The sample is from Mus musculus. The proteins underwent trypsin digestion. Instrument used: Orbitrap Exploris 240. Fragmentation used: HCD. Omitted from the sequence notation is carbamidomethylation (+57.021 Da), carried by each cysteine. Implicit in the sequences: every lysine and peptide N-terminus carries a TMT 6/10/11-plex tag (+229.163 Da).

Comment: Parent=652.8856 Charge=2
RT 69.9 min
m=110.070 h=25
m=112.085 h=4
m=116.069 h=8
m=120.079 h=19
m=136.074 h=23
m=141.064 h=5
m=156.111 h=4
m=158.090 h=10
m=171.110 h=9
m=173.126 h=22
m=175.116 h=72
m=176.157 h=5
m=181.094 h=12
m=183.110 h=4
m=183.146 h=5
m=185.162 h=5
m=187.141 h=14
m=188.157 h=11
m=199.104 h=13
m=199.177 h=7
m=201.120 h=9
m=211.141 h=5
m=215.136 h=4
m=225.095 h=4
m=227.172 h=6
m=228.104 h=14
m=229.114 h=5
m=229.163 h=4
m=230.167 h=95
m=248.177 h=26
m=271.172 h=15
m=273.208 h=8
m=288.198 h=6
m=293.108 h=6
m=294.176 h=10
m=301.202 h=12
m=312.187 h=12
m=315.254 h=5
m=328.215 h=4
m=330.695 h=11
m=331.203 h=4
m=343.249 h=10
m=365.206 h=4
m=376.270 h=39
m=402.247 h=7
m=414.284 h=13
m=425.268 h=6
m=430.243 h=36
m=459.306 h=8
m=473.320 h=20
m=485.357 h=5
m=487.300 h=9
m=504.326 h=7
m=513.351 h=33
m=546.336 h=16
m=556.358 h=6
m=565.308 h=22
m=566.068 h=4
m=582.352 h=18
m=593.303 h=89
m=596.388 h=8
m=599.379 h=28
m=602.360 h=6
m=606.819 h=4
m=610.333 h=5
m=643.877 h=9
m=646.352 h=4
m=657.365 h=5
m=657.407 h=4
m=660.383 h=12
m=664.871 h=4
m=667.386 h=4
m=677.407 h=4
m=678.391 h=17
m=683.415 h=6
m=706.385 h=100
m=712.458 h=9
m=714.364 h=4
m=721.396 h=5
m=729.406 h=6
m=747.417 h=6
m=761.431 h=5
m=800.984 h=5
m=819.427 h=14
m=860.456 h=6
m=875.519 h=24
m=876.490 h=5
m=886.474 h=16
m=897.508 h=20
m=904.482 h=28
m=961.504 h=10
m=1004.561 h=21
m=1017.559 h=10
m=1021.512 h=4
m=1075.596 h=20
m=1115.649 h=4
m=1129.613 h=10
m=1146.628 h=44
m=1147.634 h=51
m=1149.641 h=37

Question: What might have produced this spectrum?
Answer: AEYIPTIIR [0.99]

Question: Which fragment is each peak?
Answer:
ion	m/z
y(1)	175.116
y(2)	288.198
y(5)	599.379
y(6)	712.458
y(7)	875.519
y(8)	1004.561
b(1)	301.202
b(2)	430.243
b(3)	593.303
b(4)	706.385
b(6)	904.482
b(7)	1017.559
y(1)-NH3	158.090
y(2)-NH3	271.172
y(5)-NH3	582.352
b(6)-H2O	886.474
a(1)	273.208
a(2)	402.247
a(3)	565.308
a(4)	678.391
a(6)	876.490
precursor-H2O++	643.877
internal-IPT-H2O	294.176
internal-IPT	312.187
internal-TII	328.215
internal-IPTI	425.268
immonium R-NH3	112.085
immonium Y	136.074
tag ion	230.167

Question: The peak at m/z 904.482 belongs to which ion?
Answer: m/z 904.482 corresponds to b(6), i.e. the first 6 residues (AEYIPT), charge 1+.